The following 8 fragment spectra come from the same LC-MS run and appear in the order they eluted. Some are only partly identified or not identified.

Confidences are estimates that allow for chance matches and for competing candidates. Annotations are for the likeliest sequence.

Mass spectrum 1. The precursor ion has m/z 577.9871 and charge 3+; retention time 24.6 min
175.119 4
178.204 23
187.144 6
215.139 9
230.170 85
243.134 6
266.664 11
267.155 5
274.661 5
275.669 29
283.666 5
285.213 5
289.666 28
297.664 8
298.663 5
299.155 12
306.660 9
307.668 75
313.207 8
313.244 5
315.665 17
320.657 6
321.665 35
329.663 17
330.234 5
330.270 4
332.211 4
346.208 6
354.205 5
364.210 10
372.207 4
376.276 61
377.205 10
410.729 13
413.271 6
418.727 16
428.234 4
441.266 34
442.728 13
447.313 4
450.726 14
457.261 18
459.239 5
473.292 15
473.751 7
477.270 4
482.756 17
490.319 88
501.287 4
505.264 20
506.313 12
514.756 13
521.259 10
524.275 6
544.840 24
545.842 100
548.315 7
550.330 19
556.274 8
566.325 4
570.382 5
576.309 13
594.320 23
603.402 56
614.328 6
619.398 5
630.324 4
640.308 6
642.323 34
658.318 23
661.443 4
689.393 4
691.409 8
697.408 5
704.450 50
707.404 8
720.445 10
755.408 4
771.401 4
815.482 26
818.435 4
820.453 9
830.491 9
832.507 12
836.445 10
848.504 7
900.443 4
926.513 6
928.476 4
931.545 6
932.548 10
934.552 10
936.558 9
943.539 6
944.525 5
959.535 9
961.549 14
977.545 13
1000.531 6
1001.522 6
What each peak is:
230.170 whole tag
320.657 b3-H2O 2+
329.663 b3 2+
376.276 y1
377.205 b1
441.266 b2-CH4SO
450.726 b5 2+
473.292 y2-NH3
477.270 a2
490.319 y2
505.264 b2
514.756 b6 2+
556.274 b7-H2O 2+
594.320 b3-CH4SO
603.402 y3
630.324 a3
640.308 b3-H2O
658.318 b3
704.450 y4
707.404 b4-CH4SO
771.401 b4
815.482 y5-NH3
832.507 y5
836.445 b5-CH4SO
900.443 b5
943.539 y6-H2O
944.525 y6-NH3
961.549 y6
Proposed sequence: [+229.1629]-M[+15.9949]QH[+15.9949]LEQTLNK[+229.1629], 75% / something else, 25%
Observed mass: 1730.939 Da

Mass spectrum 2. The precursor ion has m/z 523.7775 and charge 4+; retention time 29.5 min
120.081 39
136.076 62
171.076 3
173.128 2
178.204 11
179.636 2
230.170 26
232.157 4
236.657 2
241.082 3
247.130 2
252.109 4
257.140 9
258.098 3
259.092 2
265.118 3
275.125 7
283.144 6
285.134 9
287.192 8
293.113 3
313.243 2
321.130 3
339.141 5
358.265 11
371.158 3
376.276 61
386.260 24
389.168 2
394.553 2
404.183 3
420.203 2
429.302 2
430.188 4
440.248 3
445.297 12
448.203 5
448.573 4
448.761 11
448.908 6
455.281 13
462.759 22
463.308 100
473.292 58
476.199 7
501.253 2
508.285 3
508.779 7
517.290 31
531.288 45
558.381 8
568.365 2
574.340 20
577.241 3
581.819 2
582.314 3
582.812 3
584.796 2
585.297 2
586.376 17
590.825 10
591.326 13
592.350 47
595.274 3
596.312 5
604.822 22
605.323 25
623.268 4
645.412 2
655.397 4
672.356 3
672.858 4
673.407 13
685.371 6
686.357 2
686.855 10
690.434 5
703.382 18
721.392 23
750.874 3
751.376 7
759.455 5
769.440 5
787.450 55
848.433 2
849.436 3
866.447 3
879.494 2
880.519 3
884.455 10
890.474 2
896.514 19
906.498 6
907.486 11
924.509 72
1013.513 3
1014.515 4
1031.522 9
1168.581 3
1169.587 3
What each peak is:
120.081 immonium F
136.076 immonium Y
230.170 whole tag
232.157 y2 2+
241.082 int EE-H2O
247.130 int HH-CO
252.109 int NH
257.140 int HF-CO
259.092 int EE
265.118 int YE-CO
275.125 int HH
285.134 int HF
287.192 b1
293.113 int YE
321.130 int SNH-H2O
339.141 int SNH
358.265 a2
376.276 y1
386.260 b2
389.168 int NHH
445.297 a3
455.281 b3-H2O
462.759 b7 2+
463.308 y2
473.292 b3
476.199 int SNHH
531.288 b8 2+
558.381 a4
568.365 b4-H2O
574.340 y3-H2O
577.241 int HFYE
584.796 y7 2+
585.297 y7 2+ 13C
586.376 b4
592.350 y3
596.312 b9-NH3 2+
604.822 b9 2+
605.323 b9 2+ 13C
645.412 a5
655.397 b5-H2O
673.407 b5
686.357 b10 2+
703.382 y4-H2O
721.392 y4
750.874 b11 2+
759.455 a6
769.440 b6-H2O
787.450 b6
866.447 y5-H2O
884.455 y5
896.514 a7
906.498 b7-H2O
907.486 b7-NH3
924.509 b7
1013.513 y6-H2O
1014.515 y6-H2O 13C
1031.522 y6
1168.581 y7
1169.587 y7 13C
Proposed sequence: [+229.1629]-GVSLSNHHFYEESK[+229.1629], 99%
Calculated monoisotopic mass: 2091.0791 Da | Error: +0.9 ppm | Share of listed intensity explained: 83% | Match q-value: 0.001 | Protein's organism: Mus musculus | Observed mass: 2091.081 Da

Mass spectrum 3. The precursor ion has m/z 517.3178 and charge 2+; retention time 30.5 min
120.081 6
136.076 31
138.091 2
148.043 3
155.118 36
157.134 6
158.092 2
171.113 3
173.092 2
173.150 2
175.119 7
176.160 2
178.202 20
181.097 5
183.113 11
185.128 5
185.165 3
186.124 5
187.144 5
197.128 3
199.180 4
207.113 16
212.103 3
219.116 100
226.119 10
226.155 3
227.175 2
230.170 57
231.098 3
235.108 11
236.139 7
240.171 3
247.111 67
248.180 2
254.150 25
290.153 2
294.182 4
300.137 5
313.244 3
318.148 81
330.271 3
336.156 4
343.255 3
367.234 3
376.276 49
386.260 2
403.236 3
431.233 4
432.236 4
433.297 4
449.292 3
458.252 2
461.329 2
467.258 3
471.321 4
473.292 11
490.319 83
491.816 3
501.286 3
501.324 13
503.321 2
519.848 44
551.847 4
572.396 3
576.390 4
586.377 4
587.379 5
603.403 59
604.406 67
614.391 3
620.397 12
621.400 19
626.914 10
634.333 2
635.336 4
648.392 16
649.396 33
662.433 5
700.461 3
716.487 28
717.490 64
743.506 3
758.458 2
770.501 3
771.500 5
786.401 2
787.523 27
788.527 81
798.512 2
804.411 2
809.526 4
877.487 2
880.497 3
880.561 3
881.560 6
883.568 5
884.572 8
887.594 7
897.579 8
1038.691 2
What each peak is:
183.113 b2-CH4SO
219.116 a2
230.170 whole tag
247.111 b2
254.150 b3-CH4SO
290.153 a3
300.137 b3-H2O
318.148 b3
367.234 b4-CH4SO
376.276 y1
403.236 a4
431.233 b4
473.292 y2-NH3
490.319 y2
586.377 y3-NH3
603.403 y3
716.487 y4
770.501 y5-NH3
787.523 y5
Proposed sequence: M[+15.9949]VALLNK[+229.1629], 99%
Calculated monoisotopic mass: 1032.6204 Da | Error: +0.6 ppm | Share of listed intensity explained: 46% | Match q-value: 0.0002 | Protein's organism: Mus musculus | Observed mass: 1032.621 Da

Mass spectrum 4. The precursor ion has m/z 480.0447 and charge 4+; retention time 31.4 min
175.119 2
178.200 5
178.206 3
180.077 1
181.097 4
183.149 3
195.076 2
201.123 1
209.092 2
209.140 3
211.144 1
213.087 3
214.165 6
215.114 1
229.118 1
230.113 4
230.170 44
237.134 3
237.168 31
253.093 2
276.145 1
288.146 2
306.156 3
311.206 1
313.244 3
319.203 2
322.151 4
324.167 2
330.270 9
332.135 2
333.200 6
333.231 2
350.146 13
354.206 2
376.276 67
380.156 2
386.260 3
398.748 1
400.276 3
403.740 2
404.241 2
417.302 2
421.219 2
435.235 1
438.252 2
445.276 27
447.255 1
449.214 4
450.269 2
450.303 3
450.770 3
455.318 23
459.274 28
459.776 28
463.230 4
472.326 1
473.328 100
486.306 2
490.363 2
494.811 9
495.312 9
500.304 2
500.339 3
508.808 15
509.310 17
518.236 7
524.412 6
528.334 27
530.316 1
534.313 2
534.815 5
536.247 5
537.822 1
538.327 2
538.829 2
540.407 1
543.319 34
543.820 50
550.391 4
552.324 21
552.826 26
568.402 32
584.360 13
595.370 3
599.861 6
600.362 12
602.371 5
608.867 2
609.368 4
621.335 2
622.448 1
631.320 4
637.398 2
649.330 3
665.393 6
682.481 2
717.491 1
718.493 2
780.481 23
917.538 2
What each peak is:
183.149 int PL-CO
201.123 int SI
209.140 int HV-CO
211.144 int PL
213.087 int PD
229.118 int VE
230.170 whole tag
237.134 int HV
237.168 y2 2+
253.093 int DH
306.156 int HVS-H2O
324.167 int HVS
330.270 a1
333.231 b4 2+
350.146 int PDH
376.276 y1
449.214 int PDHV
450.269 b6-H2O 2+
455.318 b2
459.274 b6 2+
459.776 b6 2+ 13C
463.230 int LPDH
473.328 y2
508.808 b7 2+
509.310 b7 2+ 13C
536.247 int PDHVS
540.407 a3
543.319 b8-H2O 2+
550.391 b3-H2O
552.324 b8 2+
552.826 b8 2+ 13C
568.402 b3
584.360 y3-H2O
599.861 b9-H2O 2+
602.371 y3
608.867 b9 2+
649.330 int PDHVSI
780.481 b5
917.538 b6
Proposed sequence: K[+229.1629]PLPDHVSIVEPK[+229.1629], 98%
Calculated monoisotopic mass: 1916.1501 Da | Error: -0.2 ppm | Share of listed intensity explained: 68% | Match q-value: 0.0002 | Protein's organism: Mus musculus | Observed mass: 1916.150 Da

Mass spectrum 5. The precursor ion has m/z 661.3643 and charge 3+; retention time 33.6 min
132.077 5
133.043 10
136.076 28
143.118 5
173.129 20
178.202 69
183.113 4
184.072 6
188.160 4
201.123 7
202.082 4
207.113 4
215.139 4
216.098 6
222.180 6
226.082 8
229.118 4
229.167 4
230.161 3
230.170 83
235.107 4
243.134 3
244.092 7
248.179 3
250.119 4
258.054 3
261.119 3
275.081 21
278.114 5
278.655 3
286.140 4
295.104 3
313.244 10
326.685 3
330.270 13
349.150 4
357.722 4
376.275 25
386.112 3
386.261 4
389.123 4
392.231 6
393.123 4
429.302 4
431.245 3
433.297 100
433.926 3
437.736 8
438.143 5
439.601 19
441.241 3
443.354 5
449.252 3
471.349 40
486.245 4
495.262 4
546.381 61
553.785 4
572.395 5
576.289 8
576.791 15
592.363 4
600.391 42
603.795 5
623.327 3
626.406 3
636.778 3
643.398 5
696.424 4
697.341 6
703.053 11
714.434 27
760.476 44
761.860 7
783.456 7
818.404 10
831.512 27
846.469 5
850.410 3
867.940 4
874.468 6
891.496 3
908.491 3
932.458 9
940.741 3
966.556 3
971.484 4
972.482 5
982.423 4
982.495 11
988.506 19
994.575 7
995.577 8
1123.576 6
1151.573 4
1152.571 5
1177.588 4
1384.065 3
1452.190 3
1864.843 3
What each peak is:
133.043 immonium C(cam)
136.076 immonium Y
201.123 int DL-CO
207.113 int YA-CO
215.139 int LE-CO
216.098 int EN-CO
226.082 int EN-H2O
229.118 int DL
230.170 whole tag
235.107 int YA
243.134 int LE
244.092 int EN
250.119 int NY-CO
275.081 int NC[+57.0215]
278.114 int NY
286.140 int AVD
330.270 a1
349.150 int NYA
357.722 b4 2+
376.275 y1
389.123 int NC[+57.0215]N
433.297 y2
437.736 b5 2+
438.143 int C[+57.0215]NY
443.354 a2
471.349 b2
486.245 b6-NH3 2+
546.381 y3
572.395 a3
576.289 b7 2+
600.391 b3
643.398 y4-H2O
696.424 b4-H2O
714.434 b4
760.476 y5
831.512 y6
846.469 a5
874.468 b5
971.484 b6-NH3
972.482 b6-NH3 13C
988.506 b6
994.575 y7
1123.576 a7
1151.573 b7
1152.571 b7 13C
Proposed sequence: K[+229.1629]LENC[+57.0215]NYAVDLGK[+229.1629], 98%
Calculated monoisotopic mass: 1981.0708 Da | Error: +0.1 ppm | Share of listed intensity explained: 66% | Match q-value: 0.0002 | Protein's organism: Mus musculus | Observed mass: 1981.071 Da

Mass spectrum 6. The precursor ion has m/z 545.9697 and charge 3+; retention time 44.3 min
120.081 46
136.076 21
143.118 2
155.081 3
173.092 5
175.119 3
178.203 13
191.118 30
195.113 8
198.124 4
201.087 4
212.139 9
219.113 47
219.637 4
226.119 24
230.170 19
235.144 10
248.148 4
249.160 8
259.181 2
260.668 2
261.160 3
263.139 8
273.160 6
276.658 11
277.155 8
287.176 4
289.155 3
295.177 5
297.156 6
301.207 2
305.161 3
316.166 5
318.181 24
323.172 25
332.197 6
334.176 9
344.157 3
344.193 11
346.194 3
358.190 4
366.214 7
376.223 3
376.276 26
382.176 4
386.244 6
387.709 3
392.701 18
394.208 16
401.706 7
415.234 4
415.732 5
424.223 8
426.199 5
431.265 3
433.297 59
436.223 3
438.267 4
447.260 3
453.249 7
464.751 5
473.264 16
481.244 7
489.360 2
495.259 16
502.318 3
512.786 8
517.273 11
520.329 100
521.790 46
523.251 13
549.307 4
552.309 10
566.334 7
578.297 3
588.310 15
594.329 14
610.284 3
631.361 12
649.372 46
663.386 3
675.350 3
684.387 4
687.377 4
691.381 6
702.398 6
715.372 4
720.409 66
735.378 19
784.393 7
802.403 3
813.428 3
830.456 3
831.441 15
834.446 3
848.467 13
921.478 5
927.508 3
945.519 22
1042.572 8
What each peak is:
120.081 immonium F
136.076 immonium Y
173.092 int AE-CO
191.118 a2
195.113 int PP
198.124 int PQ-CO
201.087 int AE
219.113 b2
226.119 int PQ
230.170 whole tag
235.144 int VY-CO
249.160 int YL-CO
260.668 y3 2+
263.139 int VY
277.155 int YL
297.156 int PQA
318.181 b3
323.172 int PPQ
334.176 int AVY
376.223 int VYL
376.276 y1
394.208 int PPQA
415.732 y6-H2O 2+
426.199 int PQAE
433.297 y2
447.260 int AVYL
453.249 a4
464.751 y7-NH3 2+
473.264 y7 2+
481.244 b4
502.318 y3-H2O
512.786 y8-H2O 2+
520.329 y3
521.790 y8 2+
523.251 int PPQAE
566.334 a5
594.329 b5
610.284 int PPQAES
631.361 y4-H2O
649.372 y4
663.386 a6
691.381 b6
702.398 y5-H2O
720.409 y5
830.456 y6-H2O
831.441 y6-NH3
848.467 y6
927.508 y7-H2O
945.519 y7
1042.572 y8
Proposed sequence: FAVYLPPQAESGK[+229.1629], 99%
Calculated monoisotopic mass: 1634.8871 Da | Error: +0.1 ppm | Share of listed intensity explained: 75% | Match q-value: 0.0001 | Protein's organism: Mus musculus | Observed mass: 1634.887 Da

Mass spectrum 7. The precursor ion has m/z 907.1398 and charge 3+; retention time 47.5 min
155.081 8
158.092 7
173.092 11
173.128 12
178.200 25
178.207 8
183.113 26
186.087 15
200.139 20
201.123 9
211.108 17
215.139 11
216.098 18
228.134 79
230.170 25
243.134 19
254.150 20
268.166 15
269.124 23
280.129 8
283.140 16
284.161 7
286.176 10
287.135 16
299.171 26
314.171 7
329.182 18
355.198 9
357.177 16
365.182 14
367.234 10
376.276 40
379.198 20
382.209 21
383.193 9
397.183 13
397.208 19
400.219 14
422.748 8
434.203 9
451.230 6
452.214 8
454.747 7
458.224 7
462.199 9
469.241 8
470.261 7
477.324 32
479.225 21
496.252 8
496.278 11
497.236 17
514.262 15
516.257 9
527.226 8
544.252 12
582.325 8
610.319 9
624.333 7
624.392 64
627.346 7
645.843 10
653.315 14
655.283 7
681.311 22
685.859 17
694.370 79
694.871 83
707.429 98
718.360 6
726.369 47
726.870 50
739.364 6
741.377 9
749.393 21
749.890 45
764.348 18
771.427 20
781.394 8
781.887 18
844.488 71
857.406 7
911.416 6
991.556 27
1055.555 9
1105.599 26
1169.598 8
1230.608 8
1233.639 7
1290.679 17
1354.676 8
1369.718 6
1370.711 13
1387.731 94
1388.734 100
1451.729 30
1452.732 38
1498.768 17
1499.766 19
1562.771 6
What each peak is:
200.139 a2
211.108 b2-NH3
228.134 b2
230.170 whole tag
268.166 int LAT-H2O
269.124 int NAT-H2O
283.140 int QPG
286.176 int LAT
287.135 int NAT
299.171 b3
314.171 int ELA
329.182 int TNI
357.177 int NIE
376.276 y1
382.209 b4-H2O
383.193 b4-NH3
397.183 int PGQN
400.219 b4
422.748 y5-CH4SO 2+
454.747 y5 2+
458.224 int TNIE
470.261 int NIEL
477.324 y2
496.252 b5-H2O
497.236 b5-NH3
514.262 b5
544.252 int PGQNF
610.319 b6-NH3
624.392 y3
627.346 b6
681.311 int PGQNFH
694.370 y10-CH4SO 2+
694.871 y10-CH4SO 2+ 13C
707.429 y4-CH4SO
726.369 y10 2+
726.870 y10 2+ 13C
739.364 b7-NH3
771.427 y4
781.394 y11-H2O 2+
781.887 y11-NH3 2+
844.488 y5-CH4SO
991.556 y6-CH4SO
1055.555 y6
1105.599 y7-CH4SO
1169.598 y7
1290.679 y9-CH4SO
1354.676 y9
1387.731 y10-CH4SO
1388.734 y10-CH4SO 13C
1451.729 y10
1452.732 y10 13C
1562.771 y11-NH3
Proposed sequence: LNATNIELATVQPGQNFHM[+15.9949]FTK[+229.1629], 99%
Calculated monoisotopic mass: 2718.4002 Da | Error: -1.0 ppm | Share of listed intensity explained: 70% | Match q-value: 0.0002 | Protein's organism: Mus musculus | Observed mass: 2718.398 Da

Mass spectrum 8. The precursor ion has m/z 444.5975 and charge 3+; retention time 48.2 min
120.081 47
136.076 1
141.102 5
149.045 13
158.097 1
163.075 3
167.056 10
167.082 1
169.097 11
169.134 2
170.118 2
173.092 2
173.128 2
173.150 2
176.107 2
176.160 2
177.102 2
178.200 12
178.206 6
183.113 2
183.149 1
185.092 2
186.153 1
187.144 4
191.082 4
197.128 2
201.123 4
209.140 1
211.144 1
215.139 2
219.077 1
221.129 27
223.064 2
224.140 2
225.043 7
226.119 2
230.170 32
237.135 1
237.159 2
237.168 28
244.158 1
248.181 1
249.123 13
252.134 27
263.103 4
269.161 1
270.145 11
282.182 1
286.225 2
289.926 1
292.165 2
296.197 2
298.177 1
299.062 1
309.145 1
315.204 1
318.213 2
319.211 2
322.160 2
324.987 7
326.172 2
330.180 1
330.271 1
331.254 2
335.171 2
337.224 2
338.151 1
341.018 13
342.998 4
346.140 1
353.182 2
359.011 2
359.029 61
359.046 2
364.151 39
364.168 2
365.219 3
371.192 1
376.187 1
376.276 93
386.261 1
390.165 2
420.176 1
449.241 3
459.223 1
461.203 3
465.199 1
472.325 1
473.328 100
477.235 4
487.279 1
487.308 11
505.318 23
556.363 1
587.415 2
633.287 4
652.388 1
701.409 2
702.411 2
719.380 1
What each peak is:
120.081 immonium F
141.102 int PA-CO
169.097 int PA
173.092 int AT
183.149 int LP-CO
187.144 int TI-CO
197.128 int TI-H2O
211.144 int LP
215.139 int TI
221.129 a2
230.170 whole tag
237.168 y2 2+
249.123 b2
252.134 int PAT-H2O
263.103 int FD
270.145 int PAT
282.182 int LPA
326.172 int DLP
346.140 b3-H2O
364.151 b3
376.187 int FDL
376.276 y1
449.241 a4
459.223 b4-H2O
473.328 y2
477.235 b4
Proposed sequence: TFDLPATIPK[+229.1629], 95%
Calculated monoisotopic mass: 1330.7699 Da | Error: +0.5 ppm | Share of listed intensity explained: 63% | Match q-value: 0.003 | Protein's organism: Mus musculus | Observed mass: 1330.771 Da

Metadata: This one is from Mus musculus. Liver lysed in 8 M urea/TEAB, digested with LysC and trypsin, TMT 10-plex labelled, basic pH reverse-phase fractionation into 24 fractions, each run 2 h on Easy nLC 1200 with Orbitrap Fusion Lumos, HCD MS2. Recorded for this sample: run type: fraction series; material: liver; genotype: Hlcs floxed; time: 24 h fasted; tmt mix: eGFP-injected control and iCre-injected Hlcs liver knockout; fraction: 2. Proteins were subjected to digestion with trypsin. Spectra were recorded on Orbitrap Fusion Lumos using HCD fragmentation.